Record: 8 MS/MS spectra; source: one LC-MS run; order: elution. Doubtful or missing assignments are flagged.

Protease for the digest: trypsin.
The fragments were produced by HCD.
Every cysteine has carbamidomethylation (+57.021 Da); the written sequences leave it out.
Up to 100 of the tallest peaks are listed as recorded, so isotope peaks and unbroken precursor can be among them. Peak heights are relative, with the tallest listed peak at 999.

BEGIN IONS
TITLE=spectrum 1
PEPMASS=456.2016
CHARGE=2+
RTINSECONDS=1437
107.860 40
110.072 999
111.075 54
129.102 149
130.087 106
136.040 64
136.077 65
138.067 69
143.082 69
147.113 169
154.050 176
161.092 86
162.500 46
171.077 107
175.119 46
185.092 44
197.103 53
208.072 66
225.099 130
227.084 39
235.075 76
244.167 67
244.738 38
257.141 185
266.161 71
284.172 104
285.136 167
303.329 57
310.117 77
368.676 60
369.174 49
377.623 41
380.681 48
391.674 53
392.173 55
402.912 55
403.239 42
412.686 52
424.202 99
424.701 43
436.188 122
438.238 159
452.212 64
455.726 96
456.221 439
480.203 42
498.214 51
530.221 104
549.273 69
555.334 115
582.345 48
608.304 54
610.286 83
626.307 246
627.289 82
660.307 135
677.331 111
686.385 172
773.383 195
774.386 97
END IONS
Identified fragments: 147.113 (y1+); 129.102 (y1-H2O+); 660.307 (y5-NH3+); 436.188 (y3+); 677.331 (y5+); 171.077 (b2-CH4SO+); 130.087 (y1-NH3+); 424.202 (parent-CH4SO++); 235.075 (b2+); 549.273 (y4+); 412.686 (y6++); 424.701 (parent-CH4SO++ iso1)
Candidate sequences: {"SM[Oxidation]QLCEK": "highly likely, 90%"}
Mods: oxidation on M2
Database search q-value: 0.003

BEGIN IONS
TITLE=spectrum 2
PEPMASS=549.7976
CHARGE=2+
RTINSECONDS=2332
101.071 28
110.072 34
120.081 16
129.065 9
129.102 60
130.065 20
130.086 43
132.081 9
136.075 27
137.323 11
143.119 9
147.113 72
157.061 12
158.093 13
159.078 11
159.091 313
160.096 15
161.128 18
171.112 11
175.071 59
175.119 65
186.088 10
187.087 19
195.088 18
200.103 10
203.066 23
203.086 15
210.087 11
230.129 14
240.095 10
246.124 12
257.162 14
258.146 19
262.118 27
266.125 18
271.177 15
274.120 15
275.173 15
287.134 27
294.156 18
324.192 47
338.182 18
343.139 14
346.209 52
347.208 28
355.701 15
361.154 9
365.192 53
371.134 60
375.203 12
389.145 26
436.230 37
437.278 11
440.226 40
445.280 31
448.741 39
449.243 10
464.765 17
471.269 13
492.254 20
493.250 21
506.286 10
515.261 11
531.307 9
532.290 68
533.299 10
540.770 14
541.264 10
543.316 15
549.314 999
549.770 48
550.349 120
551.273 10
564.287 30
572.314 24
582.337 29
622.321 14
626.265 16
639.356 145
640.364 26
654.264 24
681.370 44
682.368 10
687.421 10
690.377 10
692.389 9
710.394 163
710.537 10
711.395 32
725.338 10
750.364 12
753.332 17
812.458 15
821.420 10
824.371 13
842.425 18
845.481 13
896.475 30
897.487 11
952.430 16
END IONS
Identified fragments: none
Candidate sequences: unknown
Several fragments fit a peptide of similar m/z: DSWAGHVAQK, 2+, precursor 549.77. Ions: 147.113 (y1+); 203.066 (b2+); 275.173 (y2+); 346.209 (y3+); 389.145 (b3+); 445.280 (y4+); 582.337 (y5+); 639.356 (y6+); 654.264 (b6+); 710.394 (y7+); 753.332 (b7+); 824.371 (b8+); 896.475 (y8+); 952.430 (b9+)

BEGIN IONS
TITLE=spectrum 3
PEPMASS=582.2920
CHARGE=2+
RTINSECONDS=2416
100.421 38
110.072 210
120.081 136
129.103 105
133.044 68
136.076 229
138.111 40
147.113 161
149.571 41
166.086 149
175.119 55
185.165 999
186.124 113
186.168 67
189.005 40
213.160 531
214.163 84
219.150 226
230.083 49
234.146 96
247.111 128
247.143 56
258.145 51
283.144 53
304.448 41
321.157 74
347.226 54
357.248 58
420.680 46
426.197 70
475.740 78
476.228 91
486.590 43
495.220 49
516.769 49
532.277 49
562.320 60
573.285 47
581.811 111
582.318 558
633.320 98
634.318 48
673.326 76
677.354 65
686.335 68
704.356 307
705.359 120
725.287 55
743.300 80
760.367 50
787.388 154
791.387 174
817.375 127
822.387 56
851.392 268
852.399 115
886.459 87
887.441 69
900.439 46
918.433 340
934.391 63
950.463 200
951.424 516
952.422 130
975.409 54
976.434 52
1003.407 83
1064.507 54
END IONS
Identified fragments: none
Candidate sequences: none found

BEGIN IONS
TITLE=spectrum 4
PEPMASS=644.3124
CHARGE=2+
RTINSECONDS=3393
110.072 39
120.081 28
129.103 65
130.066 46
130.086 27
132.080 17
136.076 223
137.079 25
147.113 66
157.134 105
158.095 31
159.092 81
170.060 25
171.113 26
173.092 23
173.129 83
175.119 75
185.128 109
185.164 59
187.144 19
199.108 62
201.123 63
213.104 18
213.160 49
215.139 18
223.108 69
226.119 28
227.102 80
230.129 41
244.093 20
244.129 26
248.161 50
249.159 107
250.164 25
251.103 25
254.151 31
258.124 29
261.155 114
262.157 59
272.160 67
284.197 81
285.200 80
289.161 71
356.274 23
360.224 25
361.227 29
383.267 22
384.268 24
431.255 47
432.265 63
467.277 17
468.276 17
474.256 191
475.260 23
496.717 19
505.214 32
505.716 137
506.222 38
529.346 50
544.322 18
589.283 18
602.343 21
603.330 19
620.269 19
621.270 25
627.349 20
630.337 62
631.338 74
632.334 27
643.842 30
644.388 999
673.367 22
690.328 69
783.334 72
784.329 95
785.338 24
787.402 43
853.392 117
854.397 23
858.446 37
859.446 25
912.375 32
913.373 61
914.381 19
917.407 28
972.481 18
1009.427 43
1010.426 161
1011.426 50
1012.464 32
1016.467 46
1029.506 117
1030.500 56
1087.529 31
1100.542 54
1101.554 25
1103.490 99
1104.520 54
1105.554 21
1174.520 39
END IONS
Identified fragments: 185.128 (b2+); 157.134 (a2+); 1103.490 (y9+); 159.092 (immonium W); 175.119 (y1+); 272.160 (b3+); 1174.520 (y10+); 158.095 (y1-NH3+); 254.151 (b3-H2O+)
Candidate sequences: {"LASCPDSWVPR": "about even, 60%"}

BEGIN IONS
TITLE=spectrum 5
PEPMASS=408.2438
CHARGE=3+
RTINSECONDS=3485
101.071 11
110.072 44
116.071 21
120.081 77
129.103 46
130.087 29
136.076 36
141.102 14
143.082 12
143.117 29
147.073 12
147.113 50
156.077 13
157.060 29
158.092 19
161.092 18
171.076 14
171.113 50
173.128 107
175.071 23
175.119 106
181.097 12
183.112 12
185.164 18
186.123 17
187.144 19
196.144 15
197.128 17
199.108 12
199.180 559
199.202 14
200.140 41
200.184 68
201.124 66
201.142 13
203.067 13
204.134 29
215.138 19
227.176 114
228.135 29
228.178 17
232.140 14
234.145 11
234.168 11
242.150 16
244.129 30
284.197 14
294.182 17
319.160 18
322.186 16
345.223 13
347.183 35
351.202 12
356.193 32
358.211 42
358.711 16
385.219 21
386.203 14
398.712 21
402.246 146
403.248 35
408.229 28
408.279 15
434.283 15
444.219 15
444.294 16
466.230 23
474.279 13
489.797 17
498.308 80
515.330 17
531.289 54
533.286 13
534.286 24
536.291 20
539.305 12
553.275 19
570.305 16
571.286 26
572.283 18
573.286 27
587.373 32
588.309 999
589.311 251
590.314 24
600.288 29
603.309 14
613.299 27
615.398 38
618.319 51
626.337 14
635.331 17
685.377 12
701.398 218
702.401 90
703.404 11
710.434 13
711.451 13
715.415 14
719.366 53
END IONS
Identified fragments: none
Candidate sequences: no confident match

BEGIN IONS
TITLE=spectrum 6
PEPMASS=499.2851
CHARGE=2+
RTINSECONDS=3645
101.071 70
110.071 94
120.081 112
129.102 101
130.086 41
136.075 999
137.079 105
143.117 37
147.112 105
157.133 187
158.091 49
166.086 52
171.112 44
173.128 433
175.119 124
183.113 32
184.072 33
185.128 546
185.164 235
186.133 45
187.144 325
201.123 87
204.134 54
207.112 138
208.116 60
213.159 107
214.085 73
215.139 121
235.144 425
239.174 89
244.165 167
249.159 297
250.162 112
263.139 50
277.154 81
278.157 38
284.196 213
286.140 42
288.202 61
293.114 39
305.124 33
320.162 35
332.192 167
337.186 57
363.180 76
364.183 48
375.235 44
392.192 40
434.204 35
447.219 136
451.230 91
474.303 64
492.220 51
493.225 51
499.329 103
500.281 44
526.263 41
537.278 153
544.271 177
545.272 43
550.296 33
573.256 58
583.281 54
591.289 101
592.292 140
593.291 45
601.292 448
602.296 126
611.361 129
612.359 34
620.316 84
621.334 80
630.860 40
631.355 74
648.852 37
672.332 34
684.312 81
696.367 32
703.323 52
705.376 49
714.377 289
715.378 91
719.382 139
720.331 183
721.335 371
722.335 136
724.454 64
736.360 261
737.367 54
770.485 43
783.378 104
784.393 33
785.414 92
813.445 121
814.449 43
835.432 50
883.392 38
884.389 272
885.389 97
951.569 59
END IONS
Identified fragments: none
Candidate sequences: not identified

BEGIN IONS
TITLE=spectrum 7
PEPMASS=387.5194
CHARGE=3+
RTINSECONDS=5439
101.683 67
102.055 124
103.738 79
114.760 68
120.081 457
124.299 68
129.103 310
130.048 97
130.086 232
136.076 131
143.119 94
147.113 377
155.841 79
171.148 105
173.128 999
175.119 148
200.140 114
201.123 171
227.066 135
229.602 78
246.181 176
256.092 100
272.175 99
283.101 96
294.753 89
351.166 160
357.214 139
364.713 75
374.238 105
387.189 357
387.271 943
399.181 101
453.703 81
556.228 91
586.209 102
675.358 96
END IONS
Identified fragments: none
Candidate sequences: none found

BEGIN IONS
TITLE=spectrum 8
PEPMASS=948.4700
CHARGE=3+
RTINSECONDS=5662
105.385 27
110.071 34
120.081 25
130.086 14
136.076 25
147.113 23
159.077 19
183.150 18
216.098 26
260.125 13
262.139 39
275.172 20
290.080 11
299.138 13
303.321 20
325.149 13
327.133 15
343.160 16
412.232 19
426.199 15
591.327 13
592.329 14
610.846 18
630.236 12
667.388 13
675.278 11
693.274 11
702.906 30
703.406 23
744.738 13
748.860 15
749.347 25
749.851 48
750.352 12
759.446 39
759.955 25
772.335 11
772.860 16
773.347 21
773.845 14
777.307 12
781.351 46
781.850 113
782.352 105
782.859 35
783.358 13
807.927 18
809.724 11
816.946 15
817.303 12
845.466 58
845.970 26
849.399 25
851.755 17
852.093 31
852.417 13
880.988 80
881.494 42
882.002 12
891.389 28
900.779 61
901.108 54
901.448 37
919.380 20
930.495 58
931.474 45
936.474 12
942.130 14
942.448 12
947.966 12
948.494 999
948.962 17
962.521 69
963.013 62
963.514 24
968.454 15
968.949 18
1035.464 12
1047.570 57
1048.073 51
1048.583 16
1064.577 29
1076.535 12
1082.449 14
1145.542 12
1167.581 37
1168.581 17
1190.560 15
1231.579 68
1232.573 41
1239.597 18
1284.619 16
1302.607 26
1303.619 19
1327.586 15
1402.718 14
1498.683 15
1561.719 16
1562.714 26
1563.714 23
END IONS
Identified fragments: none
Candidate sequences: no confident match